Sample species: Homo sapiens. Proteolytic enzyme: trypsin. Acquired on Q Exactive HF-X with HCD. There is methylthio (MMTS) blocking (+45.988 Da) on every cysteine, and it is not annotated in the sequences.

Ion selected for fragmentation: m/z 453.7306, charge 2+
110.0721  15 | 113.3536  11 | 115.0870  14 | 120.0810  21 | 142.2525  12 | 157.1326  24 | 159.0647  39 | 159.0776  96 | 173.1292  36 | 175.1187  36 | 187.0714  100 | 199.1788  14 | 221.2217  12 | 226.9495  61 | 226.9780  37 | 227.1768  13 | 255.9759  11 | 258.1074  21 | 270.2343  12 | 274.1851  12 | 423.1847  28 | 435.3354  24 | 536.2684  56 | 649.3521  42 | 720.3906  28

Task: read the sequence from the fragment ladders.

For precursor m/z 453.7306 and charge 2+: neutral mass 905.447 Da.

y ladder, starting at 19.018 for water plus a proton, read from the C-terminus:
y1 175.1187: +156.1009 = R
y2 274.1851: +99.0664 = V
y3 423.1847: +148.9996 = C(+45.99)
y4 536.2684: +113.0837 = L/I
y5 649.3521: +113.0837 = L/I
y6 720.3906: +71.0385 = A
From the final y ion to the full peptide (MH+): 186.06 = a gap (could be W, or A + D, or E + G, in either order)

Stepping through the b ions from the N-terminus, beginning from a proton (1.007):
b(n) 187.0714: +186.0641 = a gap (could be W, or A + D, or E + G, in either order)
b(n) 258.1074: +71.0360 = A

Partial sequence: [186.0641 Da]ALLCVR. Read L as L or I.

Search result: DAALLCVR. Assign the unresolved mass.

DA weighs 186.064, for the gap of 186.0641.
Peptide mass: 905.446 Da (calculated).

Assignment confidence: firm
Explained peaks: 159.0776 a2, 175.1187 y1, 187.0714 b2, 199.1788 LL-CO internal, 227.1768 LL internal, 258.1074 b3, 274.1851 y2, 423.1847 y3, 536.2684 y4, 649.3521 y5, 720.3906 y6